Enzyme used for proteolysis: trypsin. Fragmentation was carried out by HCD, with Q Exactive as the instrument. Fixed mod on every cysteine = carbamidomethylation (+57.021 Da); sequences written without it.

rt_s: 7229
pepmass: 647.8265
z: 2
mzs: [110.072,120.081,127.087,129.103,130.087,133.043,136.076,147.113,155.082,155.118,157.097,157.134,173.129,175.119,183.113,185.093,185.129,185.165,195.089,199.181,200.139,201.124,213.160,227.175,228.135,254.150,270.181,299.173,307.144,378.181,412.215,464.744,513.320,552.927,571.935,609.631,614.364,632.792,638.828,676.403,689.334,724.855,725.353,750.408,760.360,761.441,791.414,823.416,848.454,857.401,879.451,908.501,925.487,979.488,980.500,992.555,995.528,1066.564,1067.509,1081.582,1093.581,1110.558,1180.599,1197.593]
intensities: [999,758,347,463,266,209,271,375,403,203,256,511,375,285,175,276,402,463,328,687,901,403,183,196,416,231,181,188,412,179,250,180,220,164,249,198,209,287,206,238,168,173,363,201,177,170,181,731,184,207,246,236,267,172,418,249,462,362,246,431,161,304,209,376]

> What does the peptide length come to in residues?
Peptide length = 11 residues.

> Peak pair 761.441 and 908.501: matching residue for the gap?
The separation is 147.060, consistent with phenylalanine (F) at residue mass 147.068.

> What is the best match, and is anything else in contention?
- PSDSFFTPLQR	near certain, 99%

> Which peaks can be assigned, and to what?
175.119 → y1
513.320 → y4
614.364 → y5
761.441 → y6
908.501 → y7
995.528 → y8
1110.558 → y9
1197.593 → y10
185.093 → b2
299.173 → y5-NH3 2+
157.097 → a2
638.828 → prec-H2O 2+
120.081 → Imm-F

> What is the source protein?
U3 small nucleolar RNA-associated protein 25 homolog (UTP25, Q5ZLG3, Gallus gallus), residues 286 to 296 (shared; other genes: 1).

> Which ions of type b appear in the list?
b2.

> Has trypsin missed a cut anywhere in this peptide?
No site was missed.

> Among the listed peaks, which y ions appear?
y1, y4, y5, y6, y7, y8, y9 and y10.